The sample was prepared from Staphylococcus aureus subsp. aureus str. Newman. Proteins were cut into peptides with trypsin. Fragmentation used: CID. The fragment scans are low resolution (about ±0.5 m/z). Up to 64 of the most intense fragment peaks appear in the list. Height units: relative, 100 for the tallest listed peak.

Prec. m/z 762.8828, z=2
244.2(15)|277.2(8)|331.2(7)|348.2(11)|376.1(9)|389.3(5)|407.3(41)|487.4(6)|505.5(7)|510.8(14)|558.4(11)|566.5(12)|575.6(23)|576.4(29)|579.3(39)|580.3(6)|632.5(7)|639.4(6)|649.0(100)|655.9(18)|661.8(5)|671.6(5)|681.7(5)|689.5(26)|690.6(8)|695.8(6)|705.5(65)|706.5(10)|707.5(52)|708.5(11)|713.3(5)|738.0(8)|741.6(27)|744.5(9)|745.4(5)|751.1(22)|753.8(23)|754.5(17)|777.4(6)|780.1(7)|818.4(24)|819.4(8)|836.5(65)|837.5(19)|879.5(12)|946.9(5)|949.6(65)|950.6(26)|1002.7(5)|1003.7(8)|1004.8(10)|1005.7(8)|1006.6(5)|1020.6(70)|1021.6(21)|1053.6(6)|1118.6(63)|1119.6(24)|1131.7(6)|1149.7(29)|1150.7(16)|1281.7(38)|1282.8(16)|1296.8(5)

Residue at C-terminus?
Lysine [K].

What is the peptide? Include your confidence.
DLFEAIEKGDYPK, very strong

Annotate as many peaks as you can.
244.2 -> y2, 407.3 -> y3, 579.3 -> y5, 707.5 -> y6, 836.5 -> y7, 949.6 -> y8, 1020.6 -> y9, 510.8 -> y9^2, 1149.7 -> y10, 575.6 -> y10^2, 1296.8 -> y11, 649.0 -> y11^2, 705.5 -> y12^2, 576.4 -> b5, 689.5 -> b6, 818.4 -> b7, 1118.6 -> b10, 1281.7 -> b11, 389.3 -> y3-18, 1002.7 -> y9-18, 1131.7 -> y10-18, 566.5 -> y10-18^2, 487.4 -> b4-18, 558.4 -> b5-18, 348.2 -> a3, 753.8 -> parent-18^2, 580.3 -> y5 isotope, 690.6 -> b6 isotope, 708.5 -> y6 isotope, 837.5 -> y7 isotope, 950.6 -> y8 isotope, 1021.6 -> y9 isotope, 1119.6 -> b10 isotope, 1150.7 -> y10 isotope, 1282.8 -> b11 isotope

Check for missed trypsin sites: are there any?
The enzyme failed to cut after K8, giving a count of 1.

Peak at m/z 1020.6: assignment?
What appears at m/z 1020.6 is y9, namely the last 9 residues (AIEKGDYPK), charge 1+.

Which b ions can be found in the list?
b5, b6, b7, b10 and b11.